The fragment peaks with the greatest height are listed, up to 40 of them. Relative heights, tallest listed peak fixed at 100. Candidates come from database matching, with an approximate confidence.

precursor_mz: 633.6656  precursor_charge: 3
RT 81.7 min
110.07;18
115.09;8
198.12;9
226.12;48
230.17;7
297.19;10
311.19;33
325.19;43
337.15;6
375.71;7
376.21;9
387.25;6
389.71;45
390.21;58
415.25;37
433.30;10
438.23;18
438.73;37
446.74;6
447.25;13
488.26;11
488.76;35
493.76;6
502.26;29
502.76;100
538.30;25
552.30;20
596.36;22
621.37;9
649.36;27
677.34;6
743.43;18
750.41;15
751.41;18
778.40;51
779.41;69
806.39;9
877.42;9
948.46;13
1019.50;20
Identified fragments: [(433.30, "y2 +GK(+229.16)"), (596.36, "y3 +Y"), (743.43, "y4 +F"), (677.34, "b4"), (806.39, "b5 +E"), (877.42, "b6 +A"), (948.46, "b7 +A"), (1019.50, "b8 +A"), (110.07, "Imm-H"), (230.17, "whole tag")]
Possible sequences:
#1 (+229.16)-GENFEAAAHFYGK(+229.16), probability 0.90
PTMs: a TMT 6/10/11-plex tag on the N-terminus and a TMT 6/10/11-plex tag on K13 | Formula: C82[13C]8H129N19[15N]2O24 | Theoretical neutral mass: 1897.9728 Da | Precursor mass error: +1.1 ppm | Intensity explained: 14% | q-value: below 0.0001 | Protein's organism: Felis catus | Neutral mass: 1897.975 Da | Order not shown by the fragments: G1-F4, G12-K13

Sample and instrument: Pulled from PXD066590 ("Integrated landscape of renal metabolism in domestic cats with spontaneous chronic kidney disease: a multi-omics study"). This one is from Felis catus. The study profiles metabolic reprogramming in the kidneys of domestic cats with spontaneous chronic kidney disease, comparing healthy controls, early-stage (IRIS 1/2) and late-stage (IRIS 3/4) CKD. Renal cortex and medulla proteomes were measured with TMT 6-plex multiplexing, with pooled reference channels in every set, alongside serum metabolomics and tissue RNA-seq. Conditions of this sample: material: kidney cortex. The digesting enzyme was trypsin. For these measurements the instrument was Orbitrap Fusion Lumos.